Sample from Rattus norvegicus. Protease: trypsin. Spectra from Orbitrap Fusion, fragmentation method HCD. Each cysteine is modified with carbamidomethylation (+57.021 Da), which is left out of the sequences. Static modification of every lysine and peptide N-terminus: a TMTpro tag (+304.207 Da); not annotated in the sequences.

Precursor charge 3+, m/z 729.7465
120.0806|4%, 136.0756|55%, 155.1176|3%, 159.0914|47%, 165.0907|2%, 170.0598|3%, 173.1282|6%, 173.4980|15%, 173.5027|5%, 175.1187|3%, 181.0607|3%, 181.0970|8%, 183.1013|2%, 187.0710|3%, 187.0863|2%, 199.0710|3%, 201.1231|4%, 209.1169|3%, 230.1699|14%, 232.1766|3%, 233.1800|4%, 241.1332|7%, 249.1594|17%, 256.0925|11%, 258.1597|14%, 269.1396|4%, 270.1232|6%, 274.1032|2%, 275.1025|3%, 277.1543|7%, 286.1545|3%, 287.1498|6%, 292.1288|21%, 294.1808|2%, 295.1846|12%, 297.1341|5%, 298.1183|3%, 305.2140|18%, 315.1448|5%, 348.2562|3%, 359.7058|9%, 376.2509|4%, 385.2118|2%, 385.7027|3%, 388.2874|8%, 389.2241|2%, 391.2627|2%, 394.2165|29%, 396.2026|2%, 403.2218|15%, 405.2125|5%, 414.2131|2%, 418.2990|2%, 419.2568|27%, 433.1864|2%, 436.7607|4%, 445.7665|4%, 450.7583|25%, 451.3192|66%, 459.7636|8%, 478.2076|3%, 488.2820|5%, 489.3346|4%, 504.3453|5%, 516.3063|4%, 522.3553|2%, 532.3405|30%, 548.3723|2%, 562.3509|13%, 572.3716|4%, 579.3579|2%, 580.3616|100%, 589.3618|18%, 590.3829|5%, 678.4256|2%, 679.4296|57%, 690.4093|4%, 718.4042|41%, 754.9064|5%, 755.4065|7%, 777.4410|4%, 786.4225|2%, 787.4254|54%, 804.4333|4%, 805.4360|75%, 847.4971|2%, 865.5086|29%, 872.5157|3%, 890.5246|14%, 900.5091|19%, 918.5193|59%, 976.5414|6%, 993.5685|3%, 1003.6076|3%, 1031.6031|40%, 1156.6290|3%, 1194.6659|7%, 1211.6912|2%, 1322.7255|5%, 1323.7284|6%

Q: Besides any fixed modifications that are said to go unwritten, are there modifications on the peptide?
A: No reportable modification.

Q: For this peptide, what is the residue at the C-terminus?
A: Lysine [K].

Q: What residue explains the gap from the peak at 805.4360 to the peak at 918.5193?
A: The residue mass of leucine or isoleucine (L/I) is 113.0841, which matches the gap of 113.0833.

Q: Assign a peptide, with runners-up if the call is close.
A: NIGESILYQWVEK
Chance of being right: 99%

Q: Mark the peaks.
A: {"136.08": "imm(Y)", "159.09": "imm(W)", "173.13": "internal SI-CO", "187.07": "internal GE", "201.12": "internal SI", "249.16": "internal LY-CO", "256.09": "internal GES-H2O", "258.16": "internal WV-CO", "274.10": "internal GES", "277.15": "internal LY", "286.15": "internal WV", "287.15": "internal QW-CO", "292.13": "internal YQ", "305.21": "tag ion", "315.14": "internal QW", "391.26": "a_1+", "405.21": "internal LYQ", "414.21": "internal QWV", "419.26": "b_1+", "451.32": "y_1+", "478.21": "internal YQW", "488.28": "y_5-H2O++", "504.35": "a_2+", "532.34": "b_2+", "562.35": "y_2-H2O+", "580.36": "y_2+", "589.36": "b_3+", "679.43": "y_3+", "690.41": "a_4+", "718.40": "b_4+", "777.44": "a_5+", "787.43": "b_5-H2O+", "805.44": "b_5+", "847.50": "y_4-H2O+", "865.51": "y_4+", "890.52": "a_6+", "900.51": "b_6-H2O+", "918.52": "b_6+", "976.54": "y_5-NH3+", "993.57": "y_5+", "1003.61": "a_7+", "1031.60": "b_7+", "1156.63": "y_6+", "1194.67": "b_8+", "1322.73": "b_9+", "1323.73": "b_9+ isotope"}

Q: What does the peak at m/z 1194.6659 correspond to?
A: The ion b_8+ accounts for m/z 1194.6659: the first 8 residues (NIGESILY), charge 1+.

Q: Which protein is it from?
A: Protein IMPACT (Impact, Q5GFD9), residues 96 to 108.

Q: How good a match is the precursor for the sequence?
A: The mass error is -2.5 ppm, as the calculated m/z is 729.7484.

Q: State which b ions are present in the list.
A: b1, b2, b3, b4, b5, b6, b7, b8 and b9.